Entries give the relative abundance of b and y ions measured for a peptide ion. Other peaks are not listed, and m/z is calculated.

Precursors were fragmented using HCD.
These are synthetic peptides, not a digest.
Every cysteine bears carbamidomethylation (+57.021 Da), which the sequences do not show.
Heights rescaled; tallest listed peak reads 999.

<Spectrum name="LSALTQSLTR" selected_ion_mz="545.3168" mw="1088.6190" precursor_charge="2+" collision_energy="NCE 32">
<Mz>175.119 201.123 272.160 276.167 302.674 353.198 385.245 389.251 409.740 445.259 476.283 486.292 488.775 604.341 614.351 701.383 705.389 818.473 889.510 976.542</Mz>
<y>96 271 199 93 9 43 26 77 39 9 284 15 9 317 7 10 999 411 570 427</y>
<annotation>"y1" "b2" "b3" "y2" "y5 2+" "y6 2+" "b4" "y3" "y7 2+" "y8 2+" "y4" "b5" "y9 2+" "y5" "b6" "b7" "y6" "y7" "y8" "y9"</annotation>
</Spectrum>

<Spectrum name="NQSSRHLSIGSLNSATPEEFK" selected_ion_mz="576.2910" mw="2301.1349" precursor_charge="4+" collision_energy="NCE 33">
<Mz>147.113 243.109 294.181 325.163 355.670 412.212 423.224 455.728 512.270 540.781 552.266 577.297 584.297 584.299 640.312 640.839 649.319 696.854 697.860 710.333 740.370 741.376 750.367 821.404 823.417 908.436 910.449 1023.533</Mz>
<y>347 80 191 152 57 86 78 163 73 95 104 999 263 263 69 176 618 50 256 156 64 129 379 71 94 115 62 61</y>
<annotation>"y1" "b2" "y2" "y5 2+" "b6 2+" "b7 2+" "y3" "b8 2+" "b9 2+" "b10 2+" "y4" "y16 3+" "b11 2+" "b17 3+" "y12 2+" "b12 2+" "y5" "y13 2+" "b13 2+" "b6" "y14 2+" "b14 2+" "y6" "y7" "b7" "y8" "b8" "b9"</annotation>
</Spectrum>

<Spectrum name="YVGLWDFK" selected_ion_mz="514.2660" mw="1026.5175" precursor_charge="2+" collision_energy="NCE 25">
<Mz>147.113 263.139 294.181 320.160 409.208 432.734 433.245 595.287 708.372 734.351 765.393 864.461 881.419</Mz>
<y>11 264 79 40 21 12 16 80 26 15 999 88 1</y>
<annotation>"y1" "b2" "y2" "b3" "y3" "y7 2+" "b4" "y4" "y5" "b6" "y6" "y7" "b7"</annotation>
</Spectrum>

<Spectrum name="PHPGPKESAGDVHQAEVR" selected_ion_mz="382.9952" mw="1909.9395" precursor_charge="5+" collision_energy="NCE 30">
<Mz>175.119 235.119 274.187 277.477 307.674 361.184 370.196 389.193 403.230 415.711 419.730 474.267 477.244 486.246 505.754 537.254 602.326 739.385</Mz>
<y>418 999 431 77 60 102 342 114 115 146 174 262 110 90 276 69 405 110</y>
<annotation>"y1" "b2" "y2" "b8 3+" "b6 2+" "y10 3+" "y6 2+" "b4" "y3" "b8 2+" "y7 2+" "y4" "y8 2+" "b5" "y9 2+" "b11 2+" "y5" "y6"</annotation>
</Spectrum>